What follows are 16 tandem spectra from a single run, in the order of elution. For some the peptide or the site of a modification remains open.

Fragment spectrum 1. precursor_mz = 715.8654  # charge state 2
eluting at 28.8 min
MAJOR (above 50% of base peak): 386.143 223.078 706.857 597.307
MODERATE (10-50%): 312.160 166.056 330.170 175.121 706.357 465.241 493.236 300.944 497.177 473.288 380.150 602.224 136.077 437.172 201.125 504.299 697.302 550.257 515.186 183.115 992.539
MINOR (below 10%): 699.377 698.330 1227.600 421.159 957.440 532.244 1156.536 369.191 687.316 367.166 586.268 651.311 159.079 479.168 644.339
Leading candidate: C[Carbamidomethyl]PYGPRPEAQVR selected as M+1
Confidence: 90%
PTMs: carbamidomethylation on C1 | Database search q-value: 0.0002
Marked peaks: 136.077 is imm(Y), 175.121 is y1, 421.159 is b3, 473.288 is y4, 706.357 is precursor-H2O^2, 706.857 is precursor-NH3^2, 957.440 is b8, 992.539 is y9-NH3, 1156.536 is b10

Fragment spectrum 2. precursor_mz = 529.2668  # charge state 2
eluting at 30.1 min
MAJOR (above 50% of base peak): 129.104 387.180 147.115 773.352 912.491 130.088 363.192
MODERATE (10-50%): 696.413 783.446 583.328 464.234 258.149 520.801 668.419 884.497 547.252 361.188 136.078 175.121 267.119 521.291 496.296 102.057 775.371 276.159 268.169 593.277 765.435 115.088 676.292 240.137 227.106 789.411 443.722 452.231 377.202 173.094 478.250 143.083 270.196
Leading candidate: unassigned

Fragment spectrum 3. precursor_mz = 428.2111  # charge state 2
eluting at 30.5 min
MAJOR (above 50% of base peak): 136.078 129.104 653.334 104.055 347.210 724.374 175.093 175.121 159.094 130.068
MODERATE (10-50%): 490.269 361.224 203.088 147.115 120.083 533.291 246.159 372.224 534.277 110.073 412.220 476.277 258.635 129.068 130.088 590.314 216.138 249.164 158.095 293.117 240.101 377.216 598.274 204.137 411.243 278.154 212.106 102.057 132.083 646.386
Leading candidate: MAYEVSR
Confidence: 99%
PTMs: none | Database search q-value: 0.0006
Marked peaks: 102.057 is imm(E), 104.055 is imm(M), 136.078 is imm(Y), 158.095 is y1-NH3, 175.093 is a2, 175.121 is y1, 203.088 is b2, 293.117 is internal YE, 361.224 is y3, 490.269 is y4, 653.334 is y5, 724.374 is y6

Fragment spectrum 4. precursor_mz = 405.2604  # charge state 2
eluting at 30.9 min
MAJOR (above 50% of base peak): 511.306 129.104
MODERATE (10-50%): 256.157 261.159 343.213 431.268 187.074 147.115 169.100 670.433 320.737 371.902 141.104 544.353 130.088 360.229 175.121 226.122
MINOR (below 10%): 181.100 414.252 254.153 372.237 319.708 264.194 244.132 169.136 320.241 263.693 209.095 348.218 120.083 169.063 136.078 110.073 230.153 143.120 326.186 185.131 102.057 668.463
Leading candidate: IGHGIALK selected as M+1
Confidence: 60%
Marked peaks: 110.073 is imm(H), 130.088 is y1-NH3, 143.120 is a2, 147.115 is y1, 319.708 is y6^2, 348.218 is y7^2

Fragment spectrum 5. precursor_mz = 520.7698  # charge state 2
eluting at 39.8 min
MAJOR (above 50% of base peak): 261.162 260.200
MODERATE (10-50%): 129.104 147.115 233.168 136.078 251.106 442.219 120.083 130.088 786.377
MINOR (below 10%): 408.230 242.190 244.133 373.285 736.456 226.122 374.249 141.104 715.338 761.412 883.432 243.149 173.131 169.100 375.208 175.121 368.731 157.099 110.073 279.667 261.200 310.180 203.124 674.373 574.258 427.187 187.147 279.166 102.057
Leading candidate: GVPAEEFYK selected as M+1
Confidence: 99%
PTMs: none | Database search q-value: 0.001
Marked peaks: 102.057 is imm(E), 120.083 is imm(F), 129.104 is a2, 130.088 is y1-NH3, 136.078 is imm(Y), 147.115 is y1, 157.099 is b2, 310.180 is y2, 427.187 is internal PAEE, 442.219 is y7^2, 574.258 is internal PAEEF, 715.338 is y5, 786.377 is y6, 883.432 is y7

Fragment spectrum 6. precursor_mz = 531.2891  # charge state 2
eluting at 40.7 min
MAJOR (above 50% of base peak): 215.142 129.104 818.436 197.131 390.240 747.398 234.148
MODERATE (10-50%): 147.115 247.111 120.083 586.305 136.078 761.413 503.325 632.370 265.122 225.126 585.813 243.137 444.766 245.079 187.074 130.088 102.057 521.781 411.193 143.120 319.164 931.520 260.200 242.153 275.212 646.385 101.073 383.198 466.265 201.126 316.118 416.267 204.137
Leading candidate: ELADELGVSK selected as M+1
Confidence: 95%
Other contenders: EIADEIGVSK selected as M+1, probability 5%
PTMs: none | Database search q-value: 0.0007
Marked peaks (top candidate): 102.057 is a1, 129.104 is y1-H2O, 130.088 is y1-NH3, 147.115 is y1, 187.074 is internal AD, 215.142 is a2, 225.126 is b2-H2O, 234.148 is y2, 243.137 is b2, 245.079 is internal DE, 316.118 is internal ADE, 390.240 is y4, 411.193 is b4-H2O, 466.265 is y9^2, 503.325 is y5, 521.781 is precursor-H2O^2, 632.370 is y6, 747.398 is y7, 818.436 is y8, 931.520 is y9

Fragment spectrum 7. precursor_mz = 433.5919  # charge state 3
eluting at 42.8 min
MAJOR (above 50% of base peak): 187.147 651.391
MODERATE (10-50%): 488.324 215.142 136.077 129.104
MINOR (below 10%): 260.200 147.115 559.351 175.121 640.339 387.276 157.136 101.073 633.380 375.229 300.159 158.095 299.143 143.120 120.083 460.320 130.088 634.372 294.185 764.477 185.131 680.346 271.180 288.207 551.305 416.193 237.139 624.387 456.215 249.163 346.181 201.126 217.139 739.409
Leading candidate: ALKPDDVAIDIK selected as M+1
Confidence: 90%
PTMs: none | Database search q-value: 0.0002
Marked peaks: 129.104 is y1-H2O, 130.088 is y1-NH3, 147.115 is y1, 157.136 is a2, 185.131 is b2, 260.200 is y2, 375.229 is y3, 559.351 is y5, 640.339 is b6, 739.409 is b7

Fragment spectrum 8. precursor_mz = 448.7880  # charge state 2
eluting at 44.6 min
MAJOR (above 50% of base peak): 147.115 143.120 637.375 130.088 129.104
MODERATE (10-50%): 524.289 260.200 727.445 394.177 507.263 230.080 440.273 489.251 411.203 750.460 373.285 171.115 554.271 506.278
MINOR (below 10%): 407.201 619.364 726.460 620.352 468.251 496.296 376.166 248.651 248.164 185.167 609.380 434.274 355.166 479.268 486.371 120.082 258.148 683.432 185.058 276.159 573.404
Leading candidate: GIGNS[Dehydrated]ILIK
Confidence: 40%
Marked peaks: 129.104 is y1-H2O, 130.088 is y1-NH3, 143.120 is a2, 147.115 is y1, 171.115 is b2, 260.200 is y2, 373.285 is y3, 394.177 is b5-NH3, 411.203 is b5, 440.273 is precursor-NH3^2, 486.371 is y4, 496.296 is a6, 506.278 is b6-H2O, 507.263 is b6-NH3, 524.289 is b6, 609.380 is a7, 619.364 is b7-H2O, 620.352 is b7-NH3, 637.375 is b7, 726.460 is y7, 750.460 is b8

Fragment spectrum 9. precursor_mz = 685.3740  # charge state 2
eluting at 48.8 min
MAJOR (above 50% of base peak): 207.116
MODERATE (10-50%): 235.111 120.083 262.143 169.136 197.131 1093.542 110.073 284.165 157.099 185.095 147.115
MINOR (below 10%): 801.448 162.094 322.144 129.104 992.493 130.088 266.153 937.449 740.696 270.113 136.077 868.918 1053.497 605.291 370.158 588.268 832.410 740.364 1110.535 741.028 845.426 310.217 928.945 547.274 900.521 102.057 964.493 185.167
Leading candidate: PGDSIVPDVETIK
Confidence: 90%
PTMs: none | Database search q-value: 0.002
Marked peaks: 102.057 is imm(E), 129.104 is y1-H2O, 130.088 is y1-NH3, 147.115 is y1, 270.113 is b3, 801.448 is y7, 900.521 is y8

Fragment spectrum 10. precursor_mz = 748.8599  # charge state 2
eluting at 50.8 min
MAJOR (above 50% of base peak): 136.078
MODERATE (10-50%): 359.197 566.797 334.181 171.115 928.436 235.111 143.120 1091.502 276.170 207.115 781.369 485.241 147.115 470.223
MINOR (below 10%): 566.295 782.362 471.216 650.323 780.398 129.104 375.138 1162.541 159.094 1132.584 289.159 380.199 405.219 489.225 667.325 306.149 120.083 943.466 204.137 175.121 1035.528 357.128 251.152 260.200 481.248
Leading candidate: VAYAYFMYQPDK selected as M+1
Confidence: 99%
PTMs: none | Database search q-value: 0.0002
Marked peaks: 120.083 is imm(F), 129.104 is y1-H2O, 136.078 is imm(Y), 143.120 is a2, 147.115 is y1, 171.115 is b2, 207.115 is internal AY-CO, 235.111 is internal AY, 306.149 is internal AYA, 334.181 is b3, 359.197 is y3, 405.219 is b4, 650.323 is y5, 781.369 is y6, 928.436 is y7, 1091.502 is y8, 1162.541 is y9

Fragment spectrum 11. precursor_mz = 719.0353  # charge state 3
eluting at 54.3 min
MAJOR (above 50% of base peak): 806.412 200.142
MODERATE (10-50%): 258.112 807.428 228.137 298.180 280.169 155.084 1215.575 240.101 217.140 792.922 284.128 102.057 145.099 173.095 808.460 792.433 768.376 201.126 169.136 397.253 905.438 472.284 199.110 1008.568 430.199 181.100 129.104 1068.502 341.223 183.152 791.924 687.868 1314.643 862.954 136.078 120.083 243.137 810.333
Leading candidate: ATEQLPTVVFYHGWTNYK selected as M+1
Confidence: 90%
PTMs: none | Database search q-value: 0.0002
Marked peaks: 102.057 is imm(E), 120.083 is imm(F), 129.104 is y1-H2O, 136.078 is imm(Y), 145.099 is a2, 155.084 is b2-H2O, 173.095 is b2, 280.169 is internal PTV-H2O, 284.128 is b3-H2O, 298.180 is internal PTV, 430.199 is b4, 768.376 is y6, 806.412 is y13^2, 862.954 is y14^2, 905.438 is y7, 1068.502 is y8, 1215.575 is y9, 1314.643 is y10

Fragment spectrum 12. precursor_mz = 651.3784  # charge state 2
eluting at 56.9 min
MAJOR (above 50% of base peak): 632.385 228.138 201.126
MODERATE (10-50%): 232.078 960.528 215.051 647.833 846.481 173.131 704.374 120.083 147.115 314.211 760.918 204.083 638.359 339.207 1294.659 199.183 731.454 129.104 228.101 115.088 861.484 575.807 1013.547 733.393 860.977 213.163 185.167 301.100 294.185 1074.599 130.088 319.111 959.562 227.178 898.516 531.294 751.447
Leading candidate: GGLLNDVPLQFK selected as M+1
Confidence: 99%
PTMs: none | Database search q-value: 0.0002
Marked peaks: 120.083 is imm(F), 129.104 is y1-H2O, 130.088 is y1-NH3, 147.115 is y1, 228.138 is b3, 294.185 is y2, 339.207 is internal PLQ, 632.385 is y5, 731.454 is y6, 846.481 is y7, 960.528 is y8

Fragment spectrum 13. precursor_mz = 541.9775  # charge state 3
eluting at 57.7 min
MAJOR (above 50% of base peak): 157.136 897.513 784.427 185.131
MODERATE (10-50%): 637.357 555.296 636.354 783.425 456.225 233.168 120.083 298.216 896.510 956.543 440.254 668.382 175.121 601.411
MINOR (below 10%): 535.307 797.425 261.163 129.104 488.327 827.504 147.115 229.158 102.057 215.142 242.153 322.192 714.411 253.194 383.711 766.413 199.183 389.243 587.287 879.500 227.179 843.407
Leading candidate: RPSDVLEIT[Dehydrated]EILEK
Confidence: 50%
Other contenders: RPSDVLEITE[Dehydrated]ILEK, probability 35%
Marked peaks (top candidate): 102.057 is imm(E), 129.104 is y1-H2O, 147.115 is y1, 389.243 is y3, 456.225 is b4, 555.296 is b5, 668.382 is b6, 714.411 is y6, 797.425 is b7, 827.504 is y7, 956.543 is y8

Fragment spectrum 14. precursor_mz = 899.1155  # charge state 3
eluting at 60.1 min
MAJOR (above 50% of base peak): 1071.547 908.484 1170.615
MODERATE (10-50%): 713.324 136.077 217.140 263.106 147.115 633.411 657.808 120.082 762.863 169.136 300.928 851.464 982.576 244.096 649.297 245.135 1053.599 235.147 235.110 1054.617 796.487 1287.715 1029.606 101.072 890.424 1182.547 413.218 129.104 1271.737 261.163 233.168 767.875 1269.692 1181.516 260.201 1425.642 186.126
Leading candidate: LMGTGM[Oxidation]HPQAAADQVVYGFSDLLEK selected as M+1
Confidence: 85%
PTMs: oxidation on M6 | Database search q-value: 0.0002
Marked peaks: 101.072 is imm(Q), 120.082 is imm(F), 129.104 is y1-H2O, 136.077 is imm(Y), 147.115 is y1, 217.140 is a2, 235.110 is internal FS, 244.096 is internal DQ, 245.135 is b2, 649.297 is b13^2, 713.324 is b14^2, 762.863 is b15^2, 851.464 is y7, 908.484 is y8, 1071.547 is y9, 1170.615 is y10, 1182.547 is b12, 1269.692 is y11, 1425.642 is b14

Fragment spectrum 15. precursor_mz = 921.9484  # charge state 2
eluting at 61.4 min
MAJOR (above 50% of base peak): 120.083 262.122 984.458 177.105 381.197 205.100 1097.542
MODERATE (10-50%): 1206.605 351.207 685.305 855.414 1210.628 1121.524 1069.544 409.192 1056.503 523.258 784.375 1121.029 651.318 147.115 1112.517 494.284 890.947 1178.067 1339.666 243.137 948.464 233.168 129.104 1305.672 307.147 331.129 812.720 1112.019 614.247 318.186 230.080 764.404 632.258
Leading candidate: ATNDTELIEAVSEYMR selected as M+1
Confidence: 90%
PTMs: none | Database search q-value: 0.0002
Marked peaks: 331.129 is internal TND, 614.247 is b6-H2O, 632.258 is b6, 685.305 is y5, 784.375 is y6, 855.414 is y7, 984.458 is y8, 1097.542 is y9, 1210.628 is y10, 1339.666 is y11

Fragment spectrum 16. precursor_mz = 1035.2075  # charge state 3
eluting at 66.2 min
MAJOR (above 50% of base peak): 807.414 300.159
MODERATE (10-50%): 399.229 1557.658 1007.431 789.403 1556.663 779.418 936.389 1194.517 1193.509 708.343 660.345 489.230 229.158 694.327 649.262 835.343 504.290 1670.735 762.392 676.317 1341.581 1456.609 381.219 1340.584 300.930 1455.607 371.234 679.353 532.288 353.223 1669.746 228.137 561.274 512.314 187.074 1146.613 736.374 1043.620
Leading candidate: unassigned

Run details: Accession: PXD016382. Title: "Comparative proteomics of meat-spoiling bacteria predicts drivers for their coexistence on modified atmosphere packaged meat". Conditions of this sample: material: bacterial cells; medium: meat simulation medium; time: exponential growth phase. Protease for the digest: trypsin. Setup: Q Exactive HF-X, HCD.